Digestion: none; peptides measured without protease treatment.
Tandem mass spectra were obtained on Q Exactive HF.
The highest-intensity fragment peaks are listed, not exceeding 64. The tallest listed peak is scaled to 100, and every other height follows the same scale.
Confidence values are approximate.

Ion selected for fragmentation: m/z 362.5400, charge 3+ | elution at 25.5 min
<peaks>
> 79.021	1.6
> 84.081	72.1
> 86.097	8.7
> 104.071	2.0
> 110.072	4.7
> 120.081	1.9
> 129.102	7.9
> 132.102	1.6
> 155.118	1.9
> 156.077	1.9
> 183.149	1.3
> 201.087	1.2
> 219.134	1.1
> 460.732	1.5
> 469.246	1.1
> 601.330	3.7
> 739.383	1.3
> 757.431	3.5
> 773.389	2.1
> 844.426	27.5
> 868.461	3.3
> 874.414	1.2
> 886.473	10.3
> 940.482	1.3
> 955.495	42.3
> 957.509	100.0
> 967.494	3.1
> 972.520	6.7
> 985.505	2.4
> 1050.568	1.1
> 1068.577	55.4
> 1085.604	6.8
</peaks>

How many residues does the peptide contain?
9 residues in total.

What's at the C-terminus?
L/I, that is, leucine or isoleucine.

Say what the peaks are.
132.102	y1+ +L
219.134	y2+ +S
601.330	y5+ +PRE
757.431	y6+ +R
886.473	y7+ +E
957.509	y8+ +A
868.461	y7-H2O+
940.482	y8-NH3+
469.246	b8-NH3++
1085.604	precursor+
84.081	immonium K-NH3
86.097	immonium L/I

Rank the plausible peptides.
KAERPRESL (prob. 99%)

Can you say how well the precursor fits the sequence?
Theory gives m/z 362.5402; the error is then -0.7 ppm.

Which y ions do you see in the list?
y1, y2, y5, y6, y7 and y8.